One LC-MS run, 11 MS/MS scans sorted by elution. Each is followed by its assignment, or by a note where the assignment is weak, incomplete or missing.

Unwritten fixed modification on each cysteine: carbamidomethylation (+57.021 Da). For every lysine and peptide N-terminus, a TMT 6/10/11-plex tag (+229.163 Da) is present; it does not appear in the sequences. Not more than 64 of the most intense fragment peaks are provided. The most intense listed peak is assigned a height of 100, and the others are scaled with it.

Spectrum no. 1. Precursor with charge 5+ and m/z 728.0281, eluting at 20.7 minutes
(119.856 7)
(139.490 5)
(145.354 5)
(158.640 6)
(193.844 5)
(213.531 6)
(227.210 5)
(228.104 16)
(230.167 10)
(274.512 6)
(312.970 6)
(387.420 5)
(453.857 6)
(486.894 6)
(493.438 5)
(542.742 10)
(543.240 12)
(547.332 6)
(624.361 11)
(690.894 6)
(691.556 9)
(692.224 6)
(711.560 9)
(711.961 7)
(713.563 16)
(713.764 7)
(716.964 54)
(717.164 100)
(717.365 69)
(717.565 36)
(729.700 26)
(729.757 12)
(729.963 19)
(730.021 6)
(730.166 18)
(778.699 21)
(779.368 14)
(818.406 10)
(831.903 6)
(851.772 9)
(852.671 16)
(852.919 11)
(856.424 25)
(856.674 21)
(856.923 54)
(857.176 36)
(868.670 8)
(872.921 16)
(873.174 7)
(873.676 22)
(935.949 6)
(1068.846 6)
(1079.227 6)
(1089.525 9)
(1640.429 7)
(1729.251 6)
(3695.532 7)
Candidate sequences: unidentified

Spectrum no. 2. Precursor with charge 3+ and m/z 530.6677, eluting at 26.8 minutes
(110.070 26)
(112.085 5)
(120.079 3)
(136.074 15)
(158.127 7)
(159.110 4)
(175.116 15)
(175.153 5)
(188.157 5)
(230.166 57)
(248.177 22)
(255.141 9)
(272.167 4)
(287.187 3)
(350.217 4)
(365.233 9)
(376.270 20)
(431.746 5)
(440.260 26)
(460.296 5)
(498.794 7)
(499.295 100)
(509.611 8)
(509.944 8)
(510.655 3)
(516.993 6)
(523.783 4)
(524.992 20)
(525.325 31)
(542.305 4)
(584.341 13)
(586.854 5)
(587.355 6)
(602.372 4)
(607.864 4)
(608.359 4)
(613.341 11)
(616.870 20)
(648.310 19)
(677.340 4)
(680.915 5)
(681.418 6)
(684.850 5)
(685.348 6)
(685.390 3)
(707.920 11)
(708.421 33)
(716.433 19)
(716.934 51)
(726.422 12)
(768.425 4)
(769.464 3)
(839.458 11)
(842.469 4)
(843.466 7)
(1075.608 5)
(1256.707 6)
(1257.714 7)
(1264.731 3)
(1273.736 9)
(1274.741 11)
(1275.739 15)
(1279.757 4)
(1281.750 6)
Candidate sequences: unassigned

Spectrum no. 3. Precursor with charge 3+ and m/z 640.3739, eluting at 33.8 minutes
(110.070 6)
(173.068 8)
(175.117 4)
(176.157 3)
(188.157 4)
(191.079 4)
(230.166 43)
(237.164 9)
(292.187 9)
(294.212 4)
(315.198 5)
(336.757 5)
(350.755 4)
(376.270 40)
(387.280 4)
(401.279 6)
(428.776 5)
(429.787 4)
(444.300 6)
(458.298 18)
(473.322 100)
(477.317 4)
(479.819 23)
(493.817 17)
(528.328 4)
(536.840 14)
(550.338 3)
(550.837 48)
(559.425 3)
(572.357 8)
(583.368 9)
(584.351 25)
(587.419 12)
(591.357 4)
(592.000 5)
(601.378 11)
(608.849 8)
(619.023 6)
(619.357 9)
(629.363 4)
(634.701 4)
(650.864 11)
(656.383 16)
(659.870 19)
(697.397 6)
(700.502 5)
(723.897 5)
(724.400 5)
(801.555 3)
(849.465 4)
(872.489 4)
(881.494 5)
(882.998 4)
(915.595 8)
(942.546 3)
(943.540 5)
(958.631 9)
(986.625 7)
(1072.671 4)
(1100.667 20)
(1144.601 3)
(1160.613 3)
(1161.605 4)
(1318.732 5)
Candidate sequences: {"KQSRSQEGSPK": "25%"}
Assigned peaks: 473.322 = y2, 230.166 = cleaved tag, 376.270 = y1, 587.419 = b1, 237.164 = y2++, 724.400 = b9++ 13C, 723.897 = b9++, 634.701 = precursor-NH3+++, 294.212 = b1++, 559.425 = a1

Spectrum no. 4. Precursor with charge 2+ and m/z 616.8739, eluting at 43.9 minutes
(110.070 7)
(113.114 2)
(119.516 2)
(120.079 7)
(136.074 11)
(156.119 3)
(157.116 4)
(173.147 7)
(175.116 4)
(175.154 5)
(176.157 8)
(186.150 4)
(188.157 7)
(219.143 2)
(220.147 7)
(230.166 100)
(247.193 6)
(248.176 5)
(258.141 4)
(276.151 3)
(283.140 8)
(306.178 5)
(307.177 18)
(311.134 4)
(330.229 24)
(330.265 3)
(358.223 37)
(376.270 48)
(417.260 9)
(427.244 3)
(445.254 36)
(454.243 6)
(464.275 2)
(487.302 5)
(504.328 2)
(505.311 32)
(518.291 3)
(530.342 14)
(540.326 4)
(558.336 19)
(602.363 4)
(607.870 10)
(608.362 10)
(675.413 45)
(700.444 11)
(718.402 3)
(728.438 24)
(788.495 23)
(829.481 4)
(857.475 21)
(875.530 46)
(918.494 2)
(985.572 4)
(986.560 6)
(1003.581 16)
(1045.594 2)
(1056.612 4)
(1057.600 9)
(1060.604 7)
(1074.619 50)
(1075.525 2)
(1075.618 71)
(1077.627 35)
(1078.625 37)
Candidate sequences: unassigned

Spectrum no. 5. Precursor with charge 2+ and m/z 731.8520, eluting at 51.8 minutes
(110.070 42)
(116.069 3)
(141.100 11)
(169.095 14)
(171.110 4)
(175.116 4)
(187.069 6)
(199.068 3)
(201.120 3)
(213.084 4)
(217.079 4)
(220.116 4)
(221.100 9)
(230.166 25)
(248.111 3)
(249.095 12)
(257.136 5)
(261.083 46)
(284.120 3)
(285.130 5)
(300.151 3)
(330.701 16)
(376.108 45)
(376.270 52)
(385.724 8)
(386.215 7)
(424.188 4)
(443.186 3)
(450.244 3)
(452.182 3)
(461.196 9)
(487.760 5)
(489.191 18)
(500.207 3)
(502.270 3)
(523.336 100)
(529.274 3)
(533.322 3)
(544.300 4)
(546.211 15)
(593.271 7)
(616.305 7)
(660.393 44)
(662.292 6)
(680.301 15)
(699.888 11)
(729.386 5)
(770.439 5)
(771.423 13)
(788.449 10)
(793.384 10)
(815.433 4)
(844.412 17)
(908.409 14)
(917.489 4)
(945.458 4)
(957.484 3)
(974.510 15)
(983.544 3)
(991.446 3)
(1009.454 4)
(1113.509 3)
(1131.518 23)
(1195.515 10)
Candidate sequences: unidentified

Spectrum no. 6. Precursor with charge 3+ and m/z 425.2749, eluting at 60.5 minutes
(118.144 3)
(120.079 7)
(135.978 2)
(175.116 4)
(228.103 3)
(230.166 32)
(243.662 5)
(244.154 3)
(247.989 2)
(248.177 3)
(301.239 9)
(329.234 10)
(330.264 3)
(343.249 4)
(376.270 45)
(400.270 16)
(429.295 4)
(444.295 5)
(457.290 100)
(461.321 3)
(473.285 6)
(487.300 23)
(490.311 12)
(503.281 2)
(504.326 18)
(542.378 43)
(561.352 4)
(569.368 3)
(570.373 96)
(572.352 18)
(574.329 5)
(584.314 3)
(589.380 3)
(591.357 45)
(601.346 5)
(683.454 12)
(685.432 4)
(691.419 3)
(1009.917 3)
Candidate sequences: {"VAGLLSQK": "98%"}
Elemental formula: C52[13C]8H106N12[15N]2O15 | Precursor error: -11.2 ppm | Protein's organism: Mus musculus
Assigned peaks: 457.290 = b3, 570.373 = b4, 591.357 = y3, 376.270 = y1, 542.378 = a4, 230.166 = cleaved tag, 487.300 = y2-NH3, 504.326 = y2, 400.270 = b2, 683.454 = b5, 329.234 = b1, 301.239 = a1, 574.329 = y3-NH3, 429.295 = a3, 244.154 = y2-NH3++

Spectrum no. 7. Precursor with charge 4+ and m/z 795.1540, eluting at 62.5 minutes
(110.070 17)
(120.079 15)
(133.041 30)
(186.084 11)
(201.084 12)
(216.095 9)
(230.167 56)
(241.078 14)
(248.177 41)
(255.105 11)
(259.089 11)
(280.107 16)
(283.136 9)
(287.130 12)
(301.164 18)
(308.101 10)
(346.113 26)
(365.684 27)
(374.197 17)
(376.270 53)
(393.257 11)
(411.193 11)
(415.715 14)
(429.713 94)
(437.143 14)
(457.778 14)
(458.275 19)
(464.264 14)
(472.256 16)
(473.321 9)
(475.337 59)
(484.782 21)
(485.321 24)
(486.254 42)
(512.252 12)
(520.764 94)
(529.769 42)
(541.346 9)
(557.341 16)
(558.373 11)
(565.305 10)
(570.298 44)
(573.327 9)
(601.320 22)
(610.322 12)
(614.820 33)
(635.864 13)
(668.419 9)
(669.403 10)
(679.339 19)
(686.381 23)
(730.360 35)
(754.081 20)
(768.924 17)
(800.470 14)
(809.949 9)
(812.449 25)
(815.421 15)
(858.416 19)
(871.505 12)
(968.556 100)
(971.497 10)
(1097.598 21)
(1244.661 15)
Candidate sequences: no peptide assigned

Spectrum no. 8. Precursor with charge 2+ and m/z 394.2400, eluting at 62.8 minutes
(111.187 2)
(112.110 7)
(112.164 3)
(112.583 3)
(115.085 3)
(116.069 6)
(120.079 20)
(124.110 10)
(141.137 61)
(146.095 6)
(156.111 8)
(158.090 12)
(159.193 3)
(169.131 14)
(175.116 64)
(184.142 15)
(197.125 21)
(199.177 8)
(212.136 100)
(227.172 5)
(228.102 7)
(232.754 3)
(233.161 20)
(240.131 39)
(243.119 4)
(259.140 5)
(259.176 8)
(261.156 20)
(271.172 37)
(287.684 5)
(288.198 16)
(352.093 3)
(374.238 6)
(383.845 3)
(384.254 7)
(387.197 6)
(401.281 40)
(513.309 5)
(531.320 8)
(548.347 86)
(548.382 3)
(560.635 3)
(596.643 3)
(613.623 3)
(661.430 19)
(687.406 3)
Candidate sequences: unassigned

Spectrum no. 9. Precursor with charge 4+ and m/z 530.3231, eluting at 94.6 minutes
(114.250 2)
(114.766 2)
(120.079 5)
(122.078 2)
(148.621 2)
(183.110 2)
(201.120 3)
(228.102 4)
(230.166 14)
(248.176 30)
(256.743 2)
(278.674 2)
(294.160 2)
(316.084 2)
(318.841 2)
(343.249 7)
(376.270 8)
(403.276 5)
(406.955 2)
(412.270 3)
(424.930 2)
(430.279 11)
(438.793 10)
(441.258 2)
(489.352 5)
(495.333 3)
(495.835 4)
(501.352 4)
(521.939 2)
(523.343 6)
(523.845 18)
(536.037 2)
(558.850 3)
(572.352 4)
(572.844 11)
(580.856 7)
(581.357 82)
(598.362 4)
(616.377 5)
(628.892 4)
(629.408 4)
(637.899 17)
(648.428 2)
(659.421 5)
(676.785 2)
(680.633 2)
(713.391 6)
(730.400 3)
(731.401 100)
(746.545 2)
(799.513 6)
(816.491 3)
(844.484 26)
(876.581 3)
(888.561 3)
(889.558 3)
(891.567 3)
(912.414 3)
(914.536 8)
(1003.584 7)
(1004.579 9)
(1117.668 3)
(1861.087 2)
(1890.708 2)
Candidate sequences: unidentified

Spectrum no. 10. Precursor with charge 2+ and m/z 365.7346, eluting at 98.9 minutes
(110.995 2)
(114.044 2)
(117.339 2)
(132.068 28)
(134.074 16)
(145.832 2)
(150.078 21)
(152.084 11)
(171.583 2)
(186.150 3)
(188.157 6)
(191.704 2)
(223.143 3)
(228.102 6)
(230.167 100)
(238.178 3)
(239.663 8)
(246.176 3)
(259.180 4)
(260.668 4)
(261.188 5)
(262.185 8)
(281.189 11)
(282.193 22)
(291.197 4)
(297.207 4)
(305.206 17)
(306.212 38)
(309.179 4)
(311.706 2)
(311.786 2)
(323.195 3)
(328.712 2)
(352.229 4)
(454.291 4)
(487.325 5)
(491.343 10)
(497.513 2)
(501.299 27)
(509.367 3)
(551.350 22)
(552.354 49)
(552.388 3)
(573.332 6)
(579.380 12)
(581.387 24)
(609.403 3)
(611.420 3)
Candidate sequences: no reliable match

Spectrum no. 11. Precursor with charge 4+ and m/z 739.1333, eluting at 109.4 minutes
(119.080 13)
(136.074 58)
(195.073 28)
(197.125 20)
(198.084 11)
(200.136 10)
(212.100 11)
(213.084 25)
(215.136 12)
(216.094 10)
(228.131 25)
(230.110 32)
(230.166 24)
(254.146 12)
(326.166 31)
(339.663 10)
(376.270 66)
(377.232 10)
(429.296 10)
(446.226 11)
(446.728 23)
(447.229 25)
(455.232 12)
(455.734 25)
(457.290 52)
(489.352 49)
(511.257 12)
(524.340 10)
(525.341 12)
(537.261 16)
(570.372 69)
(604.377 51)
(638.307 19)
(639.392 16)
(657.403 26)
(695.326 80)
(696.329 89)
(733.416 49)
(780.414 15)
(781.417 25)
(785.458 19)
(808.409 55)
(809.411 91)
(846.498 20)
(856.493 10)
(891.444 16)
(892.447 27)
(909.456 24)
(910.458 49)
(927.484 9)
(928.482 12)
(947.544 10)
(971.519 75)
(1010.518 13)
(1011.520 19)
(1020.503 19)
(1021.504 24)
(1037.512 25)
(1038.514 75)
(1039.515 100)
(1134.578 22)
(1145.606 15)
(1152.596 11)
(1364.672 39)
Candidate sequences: unassigned

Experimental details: The sample was obtained from Mus musculus. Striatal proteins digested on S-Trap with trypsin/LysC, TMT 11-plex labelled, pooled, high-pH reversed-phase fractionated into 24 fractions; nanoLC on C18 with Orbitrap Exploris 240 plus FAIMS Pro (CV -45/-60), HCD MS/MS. Conditions of this sample: run type: fraction series; material: striatum; mixed conditions: vehicle + L-dopa and sitagliptin + L-dopa; fraction: fraction 01. Enzymatic digestion was performed using trypsin. The mass spectrometer used was Orbitrap Exploris 240, with HCD as the fragmentation method.